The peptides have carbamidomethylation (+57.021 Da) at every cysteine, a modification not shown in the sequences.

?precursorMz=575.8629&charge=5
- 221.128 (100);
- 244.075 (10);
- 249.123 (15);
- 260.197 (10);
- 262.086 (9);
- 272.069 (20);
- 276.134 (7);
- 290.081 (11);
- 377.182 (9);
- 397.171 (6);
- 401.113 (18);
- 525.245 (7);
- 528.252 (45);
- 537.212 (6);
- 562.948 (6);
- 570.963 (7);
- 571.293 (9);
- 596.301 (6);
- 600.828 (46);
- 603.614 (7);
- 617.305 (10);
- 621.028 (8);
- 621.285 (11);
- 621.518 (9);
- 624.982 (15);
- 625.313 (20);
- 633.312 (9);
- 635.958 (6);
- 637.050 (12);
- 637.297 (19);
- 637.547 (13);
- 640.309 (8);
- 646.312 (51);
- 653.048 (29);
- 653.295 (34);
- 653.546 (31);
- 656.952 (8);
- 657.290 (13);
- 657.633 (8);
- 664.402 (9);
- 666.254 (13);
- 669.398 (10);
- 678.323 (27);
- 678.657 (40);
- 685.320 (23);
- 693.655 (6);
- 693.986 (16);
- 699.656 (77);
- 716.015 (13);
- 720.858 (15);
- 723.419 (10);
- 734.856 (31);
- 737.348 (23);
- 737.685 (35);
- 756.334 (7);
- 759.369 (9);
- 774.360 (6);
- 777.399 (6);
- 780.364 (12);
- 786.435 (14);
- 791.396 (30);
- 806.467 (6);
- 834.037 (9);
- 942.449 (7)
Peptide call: TFQCELCSYTCPRRSNLDRHM[Oxidation]K
ID confidence: fairly confident, 90%
Molecular formula: C117H187N39O38S4 | Calculated monoisotopic mass: 2874.2782 Da | Intensity explained: 32% | Bond coverage: 8 of 21 | Source protein: Transcriptional repressor CTCF (CTCF, P49711) | Protein positions: 265-286 | Taxon: Homo sapiens | Order taken from the database: T1-F2, T10-K22
Identified fragments: 221.128 [a2+], 699.656 [y16+++], 646.312 [y15+++], 737.685 [y17+++ iso1], 737.348 [y17+++], 249.123 [b2+], 666.254 [b5+], 780.364 [y18+++], 617.305 [y14+++], 377.182 [b3+], 562.948 [y13+++], 537.212 [b4+]

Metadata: Taxonomy: Homo sapiens. Sample details: strain: U2OS; treatment: hydroxyurea; time: 2 h; extract: His10-SUMO-2 conjugate purification (denaturing). Proteins were subjected to digestion with trypsin. The experiment used HCD for fragmentation.